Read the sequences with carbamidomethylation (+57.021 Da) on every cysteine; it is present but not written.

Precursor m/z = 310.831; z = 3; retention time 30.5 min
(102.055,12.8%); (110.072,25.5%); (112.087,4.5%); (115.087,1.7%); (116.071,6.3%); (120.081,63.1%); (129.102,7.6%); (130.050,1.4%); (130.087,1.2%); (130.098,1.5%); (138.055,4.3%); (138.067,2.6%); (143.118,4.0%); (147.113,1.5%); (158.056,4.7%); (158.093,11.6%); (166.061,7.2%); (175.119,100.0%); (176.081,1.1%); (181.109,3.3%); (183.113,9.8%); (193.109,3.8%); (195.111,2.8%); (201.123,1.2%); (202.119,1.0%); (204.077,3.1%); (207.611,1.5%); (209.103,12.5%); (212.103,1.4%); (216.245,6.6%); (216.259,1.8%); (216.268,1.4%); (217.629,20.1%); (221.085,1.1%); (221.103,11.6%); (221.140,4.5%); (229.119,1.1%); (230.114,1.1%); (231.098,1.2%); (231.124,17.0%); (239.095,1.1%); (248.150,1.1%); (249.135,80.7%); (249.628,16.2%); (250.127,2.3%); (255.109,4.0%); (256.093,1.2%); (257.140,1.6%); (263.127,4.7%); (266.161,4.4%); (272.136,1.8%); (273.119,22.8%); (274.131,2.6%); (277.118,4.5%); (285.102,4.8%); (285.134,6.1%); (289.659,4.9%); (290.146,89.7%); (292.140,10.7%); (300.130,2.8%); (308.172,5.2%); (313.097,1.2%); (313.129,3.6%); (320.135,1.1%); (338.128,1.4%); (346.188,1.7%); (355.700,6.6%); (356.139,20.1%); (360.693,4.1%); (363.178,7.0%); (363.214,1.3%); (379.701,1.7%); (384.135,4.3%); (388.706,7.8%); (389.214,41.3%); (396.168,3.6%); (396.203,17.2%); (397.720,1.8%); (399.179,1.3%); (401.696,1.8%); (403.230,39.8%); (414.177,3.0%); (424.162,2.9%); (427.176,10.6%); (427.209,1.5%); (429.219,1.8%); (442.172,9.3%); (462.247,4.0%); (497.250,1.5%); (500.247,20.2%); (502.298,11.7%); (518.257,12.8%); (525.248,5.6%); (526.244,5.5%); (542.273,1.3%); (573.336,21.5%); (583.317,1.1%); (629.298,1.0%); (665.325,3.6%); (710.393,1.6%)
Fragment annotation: 102.06: E immonium, 110.07: H immonium, 112.09: R-NH3 immonium, 120.08: F immonium, 158.09: y1-NH3, 175.12: y1, 195.11: y3++, 201.12: int(EV-CO), 229.12: int(EV), 248.15: b2-H2O, 249.14: b2-NH3, 257.14: int(HF-CO), 263.13: b4-NH3++, 266.16: b2, 272.14: y2-H2O, 273.12: y2-NH3, 277.12: int(FE), 285.13: int(HF), 290.15: y2, 389.21: y3, 396.17: int(HFE-H2O), 396.20: b3-NH3, 401.70: y6++, 414.18: int(HFE), 500.25: y4-H2O, 518.26: y4, 525.25: b4-NH3, 542.27: b4, 665.33: y5
Suggested sequence: KHFEVDR, 0.99
Mods: none
Monoisotopic mass: 929.4719 Da
Bond coverage: 6 of 6
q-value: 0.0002
Order not fixed by the main ion series: none

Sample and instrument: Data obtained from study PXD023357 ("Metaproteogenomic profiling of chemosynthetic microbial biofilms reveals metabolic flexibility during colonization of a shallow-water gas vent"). Proteins were proteolysed with trypsin.